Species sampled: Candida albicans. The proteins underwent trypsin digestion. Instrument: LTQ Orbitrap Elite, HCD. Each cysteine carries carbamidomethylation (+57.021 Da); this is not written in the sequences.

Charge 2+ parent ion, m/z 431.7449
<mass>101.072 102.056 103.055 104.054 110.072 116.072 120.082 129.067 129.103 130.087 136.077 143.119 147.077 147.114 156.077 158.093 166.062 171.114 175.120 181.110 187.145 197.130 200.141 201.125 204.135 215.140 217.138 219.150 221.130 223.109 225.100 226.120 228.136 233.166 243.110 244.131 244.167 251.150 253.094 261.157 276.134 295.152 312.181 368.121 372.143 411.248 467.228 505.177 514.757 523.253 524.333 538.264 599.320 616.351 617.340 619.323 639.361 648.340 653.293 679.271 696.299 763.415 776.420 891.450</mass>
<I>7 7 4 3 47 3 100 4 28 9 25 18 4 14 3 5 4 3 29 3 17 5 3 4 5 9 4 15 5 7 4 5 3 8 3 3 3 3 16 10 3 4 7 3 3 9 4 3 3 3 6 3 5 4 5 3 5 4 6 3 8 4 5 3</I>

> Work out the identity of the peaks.
* 101.072 = immonium Q
* 120.082 = immonium F
* 129.103 = y1-18
* 130.087 = y1-17
* 147.114 = y1
* 219.150 = a2
* 244.131 = y2-17
* 261.157 = y2
* 599.320 = y5-17
* 616.351 = y5
* 763.415 = y6

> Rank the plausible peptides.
{"VFQNINK": "probable"}
Probably co-isolated: FLHDHDIVHR [z=3] - y1 175.120, y2 312.181, y3 411.248, y4 524.333, y5 639.361, y6 776.420